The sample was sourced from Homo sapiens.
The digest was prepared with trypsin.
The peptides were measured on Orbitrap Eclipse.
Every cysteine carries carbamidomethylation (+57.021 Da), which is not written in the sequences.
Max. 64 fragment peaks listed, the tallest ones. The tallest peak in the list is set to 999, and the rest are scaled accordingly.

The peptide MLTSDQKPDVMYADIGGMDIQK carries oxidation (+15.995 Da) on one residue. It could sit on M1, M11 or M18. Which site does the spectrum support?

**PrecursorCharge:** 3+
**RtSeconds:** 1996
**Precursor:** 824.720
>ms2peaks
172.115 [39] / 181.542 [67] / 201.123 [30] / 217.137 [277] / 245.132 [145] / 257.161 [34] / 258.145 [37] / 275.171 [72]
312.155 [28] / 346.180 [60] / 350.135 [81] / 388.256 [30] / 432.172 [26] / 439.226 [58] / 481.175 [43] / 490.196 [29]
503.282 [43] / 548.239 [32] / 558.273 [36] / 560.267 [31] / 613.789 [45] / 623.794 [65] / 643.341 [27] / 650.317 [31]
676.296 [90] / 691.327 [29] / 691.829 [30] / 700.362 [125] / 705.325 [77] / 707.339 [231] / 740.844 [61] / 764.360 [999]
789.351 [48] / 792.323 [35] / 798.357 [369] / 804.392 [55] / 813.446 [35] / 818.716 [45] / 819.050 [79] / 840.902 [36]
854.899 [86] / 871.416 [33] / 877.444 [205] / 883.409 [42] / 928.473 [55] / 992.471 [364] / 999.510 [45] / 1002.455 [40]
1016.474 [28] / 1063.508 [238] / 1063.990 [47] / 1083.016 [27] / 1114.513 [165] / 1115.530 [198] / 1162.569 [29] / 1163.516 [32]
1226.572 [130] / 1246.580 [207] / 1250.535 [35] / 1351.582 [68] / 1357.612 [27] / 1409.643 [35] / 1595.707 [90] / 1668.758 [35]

The site turns out to be M18: MLTSDQKPDVMYADIGGM(ox)DIQK. The modification must be on M18, not on M11, to fit y7 at 764.360, b14++ at 798.357 and y9 at 992.471. The evidence from y7 at 764.360, b14++ at 798.357 and y9 at 992.471 fits M18 and not M1.

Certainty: 99%
Peak annotations: 217.137 a2 | 245.132 b2 | 257.161 y2-H2O | 258.145 y2-NH3 | 275.171 y2 | 312.155 internal-PDV | 346.180 b3 | 350.135 internal-YAD | 388.256 y3 | 432.172 internal-TSDQ | 439.226 y8++ | 481.175 internal-MYAD | 503.282 y4 | 548.239 b5 | 558.273 b10++ | 613.789 y11++ | 623.794 b11++ | 643.341 y6-CH4SO | 650.317 y5 | 676.296 b6 | 700.362 y7-CH4SO | 705.325 b12++ | 707.339 y6 | 740.844 b13++ | 764.360 y7 | 789.351 b14-H2O++ | 798.357 b14++ | 804.392 b7 | 813.446 y8-CH4SO | 818.716 p-H2O+++ | 819.050 p-NH3+++ | 854.899 b15++ | 877.444 y8 | 883.409 b16++ | 928.473 y9-CH4SO | 992.471 y9 | 999.510 y10-CH4SO | 1016.474 b9 | 1063.508 y10 | 1063.990 y19++ | 1114.513 y20++ | 1115.530 b10 | 1162.569 y11-CH4SO | 1163.516 b21++ | 1226.572 y11 | 1246.580 b11 | 1357.612 y12 | 1409.643 b12 | 1595.707 b14 | 1668.758 y15